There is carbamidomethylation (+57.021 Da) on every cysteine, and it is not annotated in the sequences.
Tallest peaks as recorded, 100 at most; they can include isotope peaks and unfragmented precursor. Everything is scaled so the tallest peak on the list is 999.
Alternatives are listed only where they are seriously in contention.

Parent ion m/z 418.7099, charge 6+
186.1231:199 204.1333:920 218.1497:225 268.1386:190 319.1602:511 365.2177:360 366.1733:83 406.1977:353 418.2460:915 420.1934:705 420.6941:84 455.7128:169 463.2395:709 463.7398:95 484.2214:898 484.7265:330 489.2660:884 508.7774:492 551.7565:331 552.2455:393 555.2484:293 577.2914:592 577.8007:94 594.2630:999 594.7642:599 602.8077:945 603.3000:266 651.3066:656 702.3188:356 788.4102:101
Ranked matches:
1. QRGTEFHAGYGVGMGKDHTLFAK | 0.60
Measured neutral mass: 2506.216 Da
Ions assigned:
  186.1231 int. GK
  218.1497 y2
  268.1386 b2-NH3
  365.2177 y3
  455.7128 b8-NH3 2+
  484.2214 b9-NH3 2+
  484.7265 b9-NH3 2+ isotope
  508.7774 y9 2+
  555.2484 b5-NH3
  594.2630 b11-NH3 2+
  594.7642 b11-NH3 2+ isotope
  602.8077 y11 2+
  702.3188 b6-NH3
Looks chimeric with: VDLHDAIAVDGK, charge 3, m/z 418.22; its peaks: y2 204.1333, y3 319.1602, y5 489.2660, b6 651.3066, y8 788.4102

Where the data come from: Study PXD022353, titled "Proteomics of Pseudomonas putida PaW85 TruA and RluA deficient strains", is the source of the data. The sample derives from Pseudomonas putida KT2440. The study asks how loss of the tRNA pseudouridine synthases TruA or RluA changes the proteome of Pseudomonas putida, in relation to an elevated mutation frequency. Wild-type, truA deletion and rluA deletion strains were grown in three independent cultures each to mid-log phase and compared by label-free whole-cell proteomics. Cells grown in M9 glucose + casamino acids to mid-log (OD580 ~1.0); whole-cell proteome trypsin digested; label-free LC-MS/MS on Agilent 1200 nanoLC with LTQ Orbitrap XL; MaxQuant/Perseus quantification. Sample conditions: strain: PaW85 (KT2440 isogenic); material: whole cells; genotype: rluA deletion; medium: M9 glucose + casamino acids; time: mid-log phase. Digestion protease: trypsin. The instrument used was LTQ Orbitrap XL.